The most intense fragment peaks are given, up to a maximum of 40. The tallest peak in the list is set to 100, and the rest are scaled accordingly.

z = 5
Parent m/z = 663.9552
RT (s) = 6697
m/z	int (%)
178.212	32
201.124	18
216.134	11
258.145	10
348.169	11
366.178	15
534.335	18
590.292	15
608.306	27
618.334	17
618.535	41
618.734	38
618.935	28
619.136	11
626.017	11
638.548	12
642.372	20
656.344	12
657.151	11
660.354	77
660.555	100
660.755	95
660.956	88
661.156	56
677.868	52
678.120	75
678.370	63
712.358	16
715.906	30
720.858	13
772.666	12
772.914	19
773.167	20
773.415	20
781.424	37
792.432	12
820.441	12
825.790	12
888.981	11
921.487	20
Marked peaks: 201.124 = a2; 348.169 = b3-H2O; 366.178 = b3; 534.335 = y10(2+); 590.292 = b5-H2O; 608.306 = b5; 618.334 = y27(5+); 618.535 = y27(5+) isotope; 618.734 = y27(5+) 2nd isotope; 618.935 = y27(5+) 3rd isotope; 626.017 = y17(3+); 642.372 = y12(2+); 656.344 = b11(2+); 660.354 = parent-H2O(5+); 660.555 = parent-NH3(5+); 660.755 = parent-NH3(5+) isotope; 660.956 = parent-NH3(5+) 2nd isotope; 661.156 = parent-NH3(5+) 3rd isotope; 712.358 = b12-NH3(2+); 715.906 = y13(2+); 720.858 = b12(2+); 772.914 = y14-NH3(2+); 773.415 = y14-NH3(2+) isotope; 781.424 = y14(2+); 792.432 = y21(3+); 888.981 = y16(2+)
Peptide call: EVHLEPHVQEIEVSKMFSEPARADIALLK
Assignment confidence: strong
Other possibilities: none
Chemical formula: C148H239N39O45S; Calculated monoisotopic mass: 3314.7333 Da; Error: +1.9 ppm; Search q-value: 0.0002; Observed mass: 3314.740 Da; Residues whose order the peaks leave open: E1-V2, L4-E5, P6-V8, Q9-I11, S14-K15, S18-E19, P20-K29

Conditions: This one is from Macaca mulatta. Conditions of this sample: material: depleted plasma; health: cortical injury of primary motor cortex; time: 14 days after injury (before second infusion). Protein cleavage by trypsin. Instrument: Orbitrap Fusion Lumos (fragmentation by HCD).